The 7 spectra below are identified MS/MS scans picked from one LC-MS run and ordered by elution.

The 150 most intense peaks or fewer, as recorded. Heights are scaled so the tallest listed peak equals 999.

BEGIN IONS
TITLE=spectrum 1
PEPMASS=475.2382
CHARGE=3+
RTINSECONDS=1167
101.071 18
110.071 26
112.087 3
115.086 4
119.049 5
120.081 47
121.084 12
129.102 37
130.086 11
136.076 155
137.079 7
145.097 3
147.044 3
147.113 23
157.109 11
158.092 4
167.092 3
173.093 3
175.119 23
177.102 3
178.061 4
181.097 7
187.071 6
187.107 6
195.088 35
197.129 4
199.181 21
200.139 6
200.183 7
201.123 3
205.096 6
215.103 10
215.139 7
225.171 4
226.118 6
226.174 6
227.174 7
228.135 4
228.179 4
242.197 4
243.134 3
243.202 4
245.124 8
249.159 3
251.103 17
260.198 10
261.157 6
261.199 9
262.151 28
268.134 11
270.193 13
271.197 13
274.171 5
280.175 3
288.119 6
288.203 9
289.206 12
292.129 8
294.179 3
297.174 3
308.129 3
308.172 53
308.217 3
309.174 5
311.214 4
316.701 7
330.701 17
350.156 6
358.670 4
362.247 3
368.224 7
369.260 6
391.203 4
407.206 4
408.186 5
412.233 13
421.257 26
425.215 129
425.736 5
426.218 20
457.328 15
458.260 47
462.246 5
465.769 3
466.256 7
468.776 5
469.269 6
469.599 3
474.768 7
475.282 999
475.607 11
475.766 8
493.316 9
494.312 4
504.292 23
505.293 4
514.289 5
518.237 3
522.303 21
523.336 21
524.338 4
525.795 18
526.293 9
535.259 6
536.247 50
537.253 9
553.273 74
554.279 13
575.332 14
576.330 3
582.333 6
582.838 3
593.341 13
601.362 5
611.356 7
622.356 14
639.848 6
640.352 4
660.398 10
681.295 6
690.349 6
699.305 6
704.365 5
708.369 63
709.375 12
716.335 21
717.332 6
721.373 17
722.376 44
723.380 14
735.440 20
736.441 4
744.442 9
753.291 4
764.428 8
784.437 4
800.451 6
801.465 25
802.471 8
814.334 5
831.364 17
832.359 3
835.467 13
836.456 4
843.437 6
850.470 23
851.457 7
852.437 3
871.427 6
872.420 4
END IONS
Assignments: 175.12 y1 +R, 262.15 y2 +S, 425.22 y3 +Y, 553.27 y4 +Q, 716.34 y5 +Y, 358.67 y5(2+), 831.36 y6 +D, 195.09 b2 +GH, 308.17 b3 +I, 421.26 b4 +L, 522.30 b5 +T, 593.34 b6 +A, 297.17 b6(2+), 708.37 b7 +D, 871.43 b8 +Y, 157.11 y1-H2O, 158.09 y1-NH3, 245.12 y2-NH3, 407.21 y3-H2O, 408.19 y3-NH3, 535.26 y4-H2O, 536.25 y4-NH3, 268.13 y4-H2O(2+), 699.31 y5-NH3, 350.16 y5-NH3(2+), 814.33 y6-NH3, 504.29 b5-H2O, 575.33 b6-H2O, 167.09 a2, 280.18 a3, 494.31 a5, 843.44 a8, 145.10 internal TA-CO, 173.09 internal TA, 187.07 internal AD, 197.13 internal LT-H2O, 199.18 internal IL-CO, 215.14 internal LT, 227.17 internal IL, 251.10 internal YS, 288.12 internal TAD, 292.13 internal YQ, 101.07 imm. Q, 110.07 imm. H, 112.09 imm. R-NH3, 136.08 imm. Y, 137.08 imm. Y 13C, 200.18 internal IL-CO 13C, 309.17 b3 13C, 426.22 y3 13C, 505.29 b5-H2O 13C, 537.25 y4-NH3 13C, 554.28 y4 13C, 576.33 b6-H2O 13C, 709.38 b7 13C, 717.33 y5 13C
Call: GHILTADYQYSR [99%]

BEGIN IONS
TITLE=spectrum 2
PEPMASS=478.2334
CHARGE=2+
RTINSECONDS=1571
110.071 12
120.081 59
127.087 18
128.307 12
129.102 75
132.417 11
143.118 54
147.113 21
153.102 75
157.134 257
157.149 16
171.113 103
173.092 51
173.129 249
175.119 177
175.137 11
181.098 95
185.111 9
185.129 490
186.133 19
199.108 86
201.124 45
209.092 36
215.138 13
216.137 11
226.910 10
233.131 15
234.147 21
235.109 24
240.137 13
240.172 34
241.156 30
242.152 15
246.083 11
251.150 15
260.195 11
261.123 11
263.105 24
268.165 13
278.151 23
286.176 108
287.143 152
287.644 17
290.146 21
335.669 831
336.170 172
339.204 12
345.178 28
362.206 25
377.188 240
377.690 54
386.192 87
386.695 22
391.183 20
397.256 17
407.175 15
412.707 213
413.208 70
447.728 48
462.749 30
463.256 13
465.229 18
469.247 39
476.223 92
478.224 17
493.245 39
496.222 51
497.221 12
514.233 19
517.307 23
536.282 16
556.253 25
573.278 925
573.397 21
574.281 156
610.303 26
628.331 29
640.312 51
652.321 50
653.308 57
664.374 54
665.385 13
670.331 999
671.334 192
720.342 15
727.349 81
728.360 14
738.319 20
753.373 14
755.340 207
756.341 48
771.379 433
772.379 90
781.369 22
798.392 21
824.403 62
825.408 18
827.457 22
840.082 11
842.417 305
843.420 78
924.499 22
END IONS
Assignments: 147.11 y1 +K, 234.15 y2 +S, 362.21 y3 +Q, 493.25 y4 +M, 640.31 y5 +F, 755.34 y6 +D, 201.12 b2 +SL, 129.10 y1-H2O, 216.14 y2-H2O, 345.18 y3-NH3, 476.22 y4-NH3, 738.32 y6-NH3, 173.13 a2, 120.08 imm. F, 756.34 y6 13C
Call: SLDFMQSK [90%]
Apparently also in the isolation window: IATPPWDR/2 at m/z 478.25, with 175.12 y1, 185.13 b2, 286.18 b3, 290.15 y2, 573.28 y4, 670.33 y5, 771.38 y6, 842.42 y7

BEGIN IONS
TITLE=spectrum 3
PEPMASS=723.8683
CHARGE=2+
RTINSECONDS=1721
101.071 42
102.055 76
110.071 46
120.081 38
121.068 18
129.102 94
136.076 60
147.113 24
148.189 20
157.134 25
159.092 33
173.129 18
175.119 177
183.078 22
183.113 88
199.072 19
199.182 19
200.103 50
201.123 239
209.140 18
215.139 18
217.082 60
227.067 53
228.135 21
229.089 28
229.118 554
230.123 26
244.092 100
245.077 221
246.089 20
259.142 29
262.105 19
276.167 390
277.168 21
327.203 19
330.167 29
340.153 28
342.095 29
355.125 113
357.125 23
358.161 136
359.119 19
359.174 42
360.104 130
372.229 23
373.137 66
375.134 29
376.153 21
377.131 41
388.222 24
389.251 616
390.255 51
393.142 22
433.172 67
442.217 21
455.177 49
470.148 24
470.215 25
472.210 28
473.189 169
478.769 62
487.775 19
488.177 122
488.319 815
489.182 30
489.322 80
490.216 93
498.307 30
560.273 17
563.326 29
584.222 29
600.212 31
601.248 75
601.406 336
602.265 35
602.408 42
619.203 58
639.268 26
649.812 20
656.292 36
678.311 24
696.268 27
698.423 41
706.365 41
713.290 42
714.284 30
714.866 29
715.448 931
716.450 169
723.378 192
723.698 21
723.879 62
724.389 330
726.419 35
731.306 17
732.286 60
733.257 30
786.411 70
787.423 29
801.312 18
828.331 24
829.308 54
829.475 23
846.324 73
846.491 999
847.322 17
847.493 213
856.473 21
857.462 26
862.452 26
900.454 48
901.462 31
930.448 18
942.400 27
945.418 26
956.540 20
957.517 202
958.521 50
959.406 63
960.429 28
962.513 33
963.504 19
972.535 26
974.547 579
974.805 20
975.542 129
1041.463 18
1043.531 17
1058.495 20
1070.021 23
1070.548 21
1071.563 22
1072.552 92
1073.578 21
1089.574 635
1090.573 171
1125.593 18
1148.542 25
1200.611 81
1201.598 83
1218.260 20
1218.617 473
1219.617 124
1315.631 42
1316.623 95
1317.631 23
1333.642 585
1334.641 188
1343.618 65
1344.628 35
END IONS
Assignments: 175.12 y1 +R, 276.17 y2 +T, 389.25 y3 +I, 488.32 y4 +V, 601.41 y5 +I, 715.45 y6 +N, 846.49 y7 +M, 974.55 y8 +Q, 487.78 y8(2+), 1089.57 y9 +D, 1218.62 y10 +E, 1333.64 y11 +D, 229.12 b2 +ID, 358.16 b3 +E, 473.19 b4 +D, 601.25 b5 +Q, 732.29 b6 +M, 846.32 b7 +N, 959.41 b8 +I, 259.14 y2-NH3, 372.23 y3-NH3, 698.42 y6-NH3, 956.54 y8-H2O, 957.52 y8-NH3, 478.77 y8-H2O(2+), 1071.56 y9-H2O, 1072.55 y9-NH3, 1200.61 y10-H2O, 1201.60 y10-NH3, 1315.63 y11-H2O, 1316.62 y11-NH3, 340.15 b3-H2O, 455.18 b4-H2O, 584.22 b5-NH3, 714.28 b6-H2O, 829.31 b7-NH3, 1041.46 b9-NH3, 201.12 a2, 330.17 a3, 714.87 prec-H2O(2+), 215.14 internal IT, 217.08 internal DE-CO, 227.07 internal DE-H2O, 228.14 internal NI, 244.09 internal DQ, 245.08 internal DE, 246.09 internal MN, 327.20 internal NIV, 342.10 internal DED-H2O, 355.13 internal EDQ-H2O, 359.17 internal MNI, 360.10 internal DED, 373.14 internal EDQ, 375.13 internal DQM, 101.07 imm. Q, 102.06 imm. E, 230.12 b2 13C, 277.17 y2 13C, 390.26 y3 13C, 489.32 y4 13C, 602.41 y5 13C, 716.45 y6 13C, 847.32 b7 13C, 847.49 y7 13C, 958.52 y8-NH3 13C, 975.54 y8 13C, 1090.57 y9 13C, 1219.62 y10 13C, 1317.63 y11-NH3 13C, 1334.64 y11 13C
Call: IDEDQMNIVITR [99%]

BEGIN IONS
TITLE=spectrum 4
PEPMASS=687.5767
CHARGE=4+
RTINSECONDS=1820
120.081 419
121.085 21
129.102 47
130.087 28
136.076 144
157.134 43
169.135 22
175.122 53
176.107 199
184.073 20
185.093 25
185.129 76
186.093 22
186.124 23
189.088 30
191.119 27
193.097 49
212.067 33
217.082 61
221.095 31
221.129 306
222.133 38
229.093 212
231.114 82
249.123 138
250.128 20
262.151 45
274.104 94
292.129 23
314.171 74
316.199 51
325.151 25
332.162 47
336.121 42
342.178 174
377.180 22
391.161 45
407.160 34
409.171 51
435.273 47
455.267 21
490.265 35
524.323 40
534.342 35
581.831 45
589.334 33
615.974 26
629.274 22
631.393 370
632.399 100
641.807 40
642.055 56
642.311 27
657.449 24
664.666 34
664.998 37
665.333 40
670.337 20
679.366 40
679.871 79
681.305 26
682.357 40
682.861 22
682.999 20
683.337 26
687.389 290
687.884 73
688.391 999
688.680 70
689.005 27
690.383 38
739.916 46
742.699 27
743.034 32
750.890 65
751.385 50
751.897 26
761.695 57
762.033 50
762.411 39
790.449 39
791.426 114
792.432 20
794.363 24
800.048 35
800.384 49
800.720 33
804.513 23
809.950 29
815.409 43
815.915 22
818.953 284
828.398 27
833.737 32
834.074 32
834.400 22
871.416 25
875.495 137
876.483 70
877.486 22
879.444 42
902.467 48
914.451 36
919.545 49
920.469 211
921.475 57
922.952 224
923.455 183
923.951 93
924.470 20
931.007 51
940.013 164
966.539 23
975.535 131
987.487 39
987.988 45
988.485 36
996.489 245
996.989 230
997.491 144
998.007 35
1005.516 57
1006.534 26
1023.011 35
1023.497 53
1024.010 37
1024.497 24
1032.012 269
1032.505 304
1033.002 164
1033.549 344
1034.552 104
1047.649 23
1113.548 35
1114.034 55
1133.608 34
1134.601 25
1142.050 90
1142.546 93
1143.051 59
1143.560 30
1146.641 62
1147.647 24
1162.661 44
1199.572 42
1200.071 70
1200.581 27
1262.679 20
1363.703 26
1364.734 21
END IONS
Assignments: 175.12 y1 +R, 435.27 y3 +FI, 534.34 y4 +V, 631.39 y5 +P, 316.20 y5(2+), 876.48 y7 +NM, 1005.52 y8 +E, 1133.61 y9 +K, 1262.68 y10 +E, 1363.70 y11 +T, 682.36 y11(2+), 750.89 y12(2+) +H, 815.41 y13(2+) +E, 879.44 y14(2+) +Q, 922.95 y15(2+) +S, 996.49 y16(2+) +F, 664.67 y16(3+), 1032.01 y17(2+) +A, 1113.55 y18(2+) +Y, 742.70 y18(3+), 1142.05 y19(2+) +G, 761.70 y19(3+), 1199.57 y20(2+) +D, 800.05 y20(3+), 833.74 y21(3+) +T, 249.12 b2 +FT, 914.45 y15-NH3(2+), 987.49 y16-H2O(2+), 1023.01 y17-H2O(2+), 1023.50 y17-NH3(2+), 231.11 b2-H2O, 332.16 b3-H2O, 221.13 a2, 189.09 internal TD-CO, 217.08 internal TD, 274.10 internal TDG, 292.13 internal GYA, 336.12 internal DGY, 407.16 internal DGYA, 120.08 imm. F, 136.08 imm. Y, 121.09 imm. F 13C, 222.13 a2 13C, 250.13 b2 13C, 632.40 y5 13C, 665.00 y16(3+) 13C, 665.33 y16(3+) 13C2, 682.86 y11(2+) 13C, 743.03 y18(3+) 13C, 751.39 y12(2+) 13C, 762.03 y19(3+) 13C, 800.38 y20(3+) 13C, 800.72 y20(3+) 13C2, 815.92 y13(2+) 13C, 834.07 y21(3+) 13C, 877.49 y7 13C, 923.46 y15(2+) 13C, 923.95 y15(2+) 13C2, 987.99 y16-H2O(2+) 13C, 988.49 y16-H2O(2+) 13C2, 996.99 y16(2+) 13C, 997.49 y16(2+) 13C2, 1032.51 y17(2+) 13C, 1033.00 y17(2+) 13C2, 1142.55 y19(2+) 13C, 1143.05 y19(2+) 13C2, 1143.56 y19(2+) 13C3, 1200.07 y20(2+) 13C, 1200.58 y20(2+) 13C2
Call: FTTDGYAFSQEHTEKENMPVFIR [99%]

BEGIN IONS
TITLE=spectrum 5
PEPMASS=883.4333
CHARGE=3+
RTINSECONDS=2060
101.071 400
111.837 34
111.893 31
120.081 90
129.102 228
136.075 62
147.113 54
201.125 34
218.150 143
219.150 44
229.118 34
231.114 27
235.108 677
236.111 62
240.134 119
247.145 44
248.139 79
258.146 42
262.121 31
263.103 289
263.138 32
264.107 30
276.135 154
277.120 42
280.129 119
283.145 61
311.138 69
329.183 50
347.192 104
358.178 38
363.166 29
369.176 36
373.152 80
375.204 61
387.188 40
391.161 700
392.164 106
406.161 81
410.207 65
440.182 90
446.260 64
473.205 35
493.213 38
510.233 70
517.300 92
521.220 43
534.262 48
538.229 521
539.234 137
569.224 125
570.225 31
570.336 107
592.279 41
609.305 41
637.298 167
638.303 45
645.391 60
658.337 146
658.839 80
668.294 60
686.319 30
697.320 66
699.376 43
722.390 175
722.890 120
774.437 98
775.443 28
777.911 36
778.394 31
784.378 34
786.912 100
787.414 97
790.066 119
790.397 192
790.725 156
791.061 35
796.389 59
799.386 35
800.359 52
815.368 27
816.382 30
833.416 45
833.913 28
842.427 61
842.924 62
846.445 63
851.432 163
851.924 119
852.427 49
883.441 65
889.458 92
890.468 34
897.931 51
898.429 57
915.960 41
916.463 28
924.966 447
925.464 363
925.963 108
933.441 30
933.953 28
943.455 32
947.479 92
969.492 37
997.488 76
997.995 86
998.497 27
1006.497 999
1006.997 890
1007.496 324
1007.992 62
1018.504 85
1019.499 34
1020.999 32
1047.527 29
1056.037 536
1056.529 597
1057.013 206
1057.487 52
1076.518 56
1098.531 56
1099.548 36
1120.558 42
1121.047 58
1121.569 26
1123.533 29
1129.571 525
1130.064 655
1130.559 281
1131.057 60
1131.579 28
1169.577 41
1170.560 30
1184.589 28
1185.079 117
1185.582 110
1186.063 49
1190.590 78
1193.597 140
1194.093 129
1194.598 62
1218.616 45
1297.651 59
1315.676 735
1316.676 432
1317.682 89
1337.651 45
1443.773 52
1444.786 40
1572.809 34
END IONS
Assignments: 147.11 y1 +K, 218.15 y2 +A, 347.19 y3 +E, 446.26 y4 +V, 517.30 y5 +A, 645.39 y6 +K, 774.44 y7 +E, 889.46 y8 +D, 1018.50 y9 +E, 1131.58 y10 +L, 1218.62 y11 +S, 1315.68 y12 +P, 658.34 y12(2+), 1443.77 y13 +K, 722.39 y13(2+), 1572.81 y14 +E, 786.91 y14(2+), 851.43 y15(2+) +E, 924.97 y16(2+) +F, 1006.50 y17(2+) +Y, 1056.04 y18(2+) +V, 1129.57 y19(2+) +F, 1193.60 y20(2+) +Q, 263.10 b2 +DF, 391.16 b3 +Q, 538.23 b4 +F, 637.30 b5 +V, 800.36 b6 +Y, 129.10 y1-H2O, 201.13 y2-NH3, 329.18 y3-H2O, 1297.65 y12-H2O, 777.91 y14-H2O(2+), 778.39 y14-NH3(2+), 842.43 y15-H2O(2+), 915.96 y16-H2O(2+), 997.49 y17-H2O(2+), 1120.56 y19-H2O(2+), 1184.59 y20-H2O(2+), 1185.08 y20-NH3(2+), 373.15 b3-H2O, 1057.49 b17-H2O(2+), 235.11 a2, 363.17 a3, 510.23 a4, 609.31 a5, 219.15 internal FV-CO, 240.13 internal EK-H2O, 247.15 internal FV, 248.14 internal FQ-CO, 258.15 internal EK, 263.14 internal VY, 276.14 internal FQ, 277.12 internal FE, 283.15 internal YF-CO, 311.14 internal YF, 369.18 internal EEK-H2O, 375.20 internal QFV, 387.19 internal EEK, 406.16 internal FEE, 410.21 internal FVY, 440.18 internal YFE, 569.22 internal YFEE, 101.07 imm. Q, 120.08 imm. F, 136.08 imm. Y, 236.11 a2 13C, 264.11 b2 13C, 392.16 b3 13C, 539.23 b4 13C, 570.23 internal YFEE 13C, 638.30 b5 13C, 658.84 y12(2+) 13C, 722.89 y13(2+) 13C, 775.44 y7 13C, 787.41 y14(2+) 13C, 842.92 y15-H2O(2+) 13C, 890.47 y8 13C, 916.46 y16-H2O(2+) 13C, 925.46 y16(2+) 13C, 925.96 y16(2+) 13C2, 998.00 y17-H2O(2+) 13C, 998.50 y17-H2O(2+) 13C2, 1007.00 y17(2+) 13C, 1007.50 y17(2+) 13C2, 1007.99 y17(2+) 13C3, 1019.50 y9 13C, 1130.06 y19(2+) 13C, 1130.56 y19(2+) 13C2, 1131.06 y19(2+) 13C3, 1185.58 y20-NH3(2+) 13C, 1194.09 y20(2+) 13C, 1194.60 y20(2+) 13C2, 1316.68 y12 13C, 1317.68 y12 13C2, 1444.79 y13 13C
Call: DFQFVYFEEKPSLEDEKAVEAK [99%]
Apparently also in the isolation window: DISNFNETFEPNALR/2 at m/z 883.92, with 229.12 b2, 570.34 y5, 699.38 y6, 846.45 y7, 1337.65 y11

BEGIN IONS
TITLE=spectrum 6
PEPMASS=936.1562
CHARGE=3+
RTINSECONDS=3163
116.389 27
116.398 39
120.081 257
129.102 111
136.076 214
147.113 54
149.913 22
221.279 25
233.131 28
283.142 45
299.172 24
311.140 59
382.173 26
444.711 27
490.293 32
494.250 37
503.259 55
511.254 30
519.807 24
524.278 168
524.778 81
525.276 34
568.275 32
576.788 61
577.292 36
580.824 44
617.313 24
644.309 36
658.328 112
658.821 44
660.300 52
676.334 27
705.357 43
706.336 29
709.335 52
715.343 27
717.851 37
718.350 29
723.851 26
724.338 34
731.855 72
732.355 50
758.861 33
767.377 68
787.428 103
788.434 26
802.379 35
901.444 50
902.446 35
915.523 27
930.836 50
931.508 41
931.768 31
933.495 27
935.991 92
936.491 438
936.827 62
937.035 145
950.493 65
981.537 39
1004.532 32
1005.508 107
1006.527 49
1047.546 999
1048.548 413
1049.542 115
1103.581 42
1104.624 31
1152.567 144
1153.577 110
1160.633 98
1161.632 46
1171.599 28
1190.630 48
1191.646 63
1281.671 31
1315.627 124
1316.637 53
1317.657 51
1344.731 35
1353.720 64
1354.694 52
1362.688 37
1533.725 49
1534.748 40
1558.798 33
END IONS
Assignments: 147.11 y1 +K, 617.31 y6, 787.43 y8 +GL, 950.49 y9 +Y, 1047.55 y10 +P, 524.28 y10(2+), 1160.63 y11 +L, 580.82 y11(2+), 1344.73 y13 +AL, 705.36 b6, 1005.51 b9 +NSV, 503.26 b9(2+), 1152.57 b10 +F, 576.79 b10(2+), 1315.63 b11 +Y, 658.33 b11(2+), 731.86 b12(2+) +F, 1533.73 b13 +A, 767.38 b13(2+), 129.10 y1-H2O, 1191.65 y22-H2O(2+), 802.38 b7-NH3, 444.71 b8-H2O(2+), 494.25 b9-H2O(2+), 568.28 b10-NH3(2+), 758.86 b13-NH3(2+), 283.14 internal FY-CO, 299.17 internal NAI, 311.14 internal FY, 660.30 internal PYGLND, 120.08 imm. F, 136.08 imm. Y, 524.78 y10(2+) 13C, 525.28 y10(2+) 13C2, 577.29 b10(2+) 13C, 732.36 b12(2+) 13C, 788.43 y8 13C, 1048.55 y10 13C, 1049.54 y10 13C2, 1153.58 b10 13C, 1161.63 y11 13C, 1316.64 b11 13C
Call: KYDNAINSVFYFALLPYGLNDAAVK [99%]

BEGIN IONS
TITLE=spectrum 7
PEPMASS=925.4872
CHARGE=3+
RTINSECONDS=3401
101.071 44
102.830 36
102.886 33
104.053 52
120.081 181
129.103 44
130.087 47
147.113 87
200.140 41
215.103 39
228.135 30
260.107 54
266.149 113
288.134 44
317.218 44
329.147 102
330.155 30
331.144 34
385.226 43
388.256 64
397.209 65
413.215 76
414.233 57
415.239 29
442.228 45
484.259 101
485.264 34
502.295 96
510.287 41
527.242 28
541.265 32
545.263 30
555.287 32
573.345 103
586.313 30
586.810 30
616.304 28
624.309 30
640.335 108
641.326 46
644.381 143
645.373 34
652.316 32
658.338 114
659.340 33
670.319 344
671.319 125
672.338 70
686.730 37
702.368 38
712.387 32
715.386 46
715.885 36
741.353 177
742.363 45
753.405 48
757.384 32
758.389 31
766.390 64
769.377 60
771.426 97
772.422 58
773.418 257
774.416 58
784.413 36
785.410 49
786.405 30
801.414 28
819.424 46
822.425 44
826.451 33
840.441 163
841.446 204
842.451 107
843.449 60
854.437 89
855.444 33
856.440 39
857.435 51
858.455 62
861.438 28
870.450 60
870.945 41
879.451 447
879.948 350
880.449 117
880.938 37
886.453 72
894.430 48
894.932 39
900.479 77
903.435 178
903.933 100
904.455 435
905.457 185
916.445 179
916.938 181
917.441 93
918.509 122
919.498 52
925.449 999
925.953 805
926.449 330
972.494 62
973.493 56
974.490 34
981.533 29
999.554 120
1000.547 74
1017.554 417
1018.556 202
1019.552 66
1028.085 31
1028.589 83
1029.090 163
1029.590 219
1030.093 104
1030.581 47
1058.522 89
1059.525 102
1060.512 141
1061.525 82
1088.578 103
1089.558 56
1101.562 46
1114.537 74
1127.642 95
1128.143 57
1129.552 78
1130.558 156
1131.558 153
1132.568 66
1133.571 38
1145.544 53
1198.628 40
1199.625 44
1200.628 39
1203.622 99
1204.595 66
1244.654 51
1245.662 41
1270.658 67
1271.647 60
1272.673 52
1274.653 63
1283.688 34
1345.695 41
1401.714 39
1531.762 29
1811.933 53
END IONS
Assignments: 147.11 y1 +K, 317.22 y3 +GI, 388.26 y4 +A, 502.30 y5 +N, 573.35 y6 +A, 644.38 y7 +A, 773.42 y8 +E, 904.46 y9 +M, 1088.58 y11 +AI, 1203.62 y12 +D, 1274.65 y13 +A, 1345.70 y14 +A, 879.45 y18(2+), 228.14 b3 +VGA, 545.26 b6 +DTT, 658.34 b7 +I, 771.43 b8 +I, 918.51 b9 +F, 1017.55 b10 +V, 130.09 y1-NH3, 886.45 y9-H2O, 822.43 y17-NH3(2+), 870.45 y18-H2O(2+), 527.24 b6-H2O, 640.34 b7-H2O, 753.41 b8-H2O, 900.48 b9-H2O, 999.55 b10-H2O, 129.10 a2, 200.14 a3, 919.50 prec-H2O(3+), 266.15 internal PPA, 329.15 internal AADA, 484.26 internal PPAFA, 104.05 imm. M, 120.08 imm. F, 485.26 internal PPAFA 13C, 659.34 b7 13C, 774.42 y8 13C, 870.95 y18-H2O(2+) 13C, 879.95 y18(2+) 13C, 880.45 y18(2+) 13C2, 905.46 y9 13C, 1018.56 b10 13C, 1019.55 b10 13C2
Call: VGADTTIIFVPPAFAADAIMEAANAGIK [99%]

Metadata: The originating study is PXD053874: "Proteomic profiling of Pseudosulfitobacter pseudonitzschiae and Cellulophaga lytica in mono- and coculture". Species in the dataset: Cellulophaga lytica and Pseudosulfitobacter pseudonitzschiae. Recorded for this sample: material: cells from agar colonies; medium: RMAR agar (1.2% agar). Digestion enzyme: trypsin. Mass spectrometer: Orbitrap Exploris 480. Fragmentation method: HCD.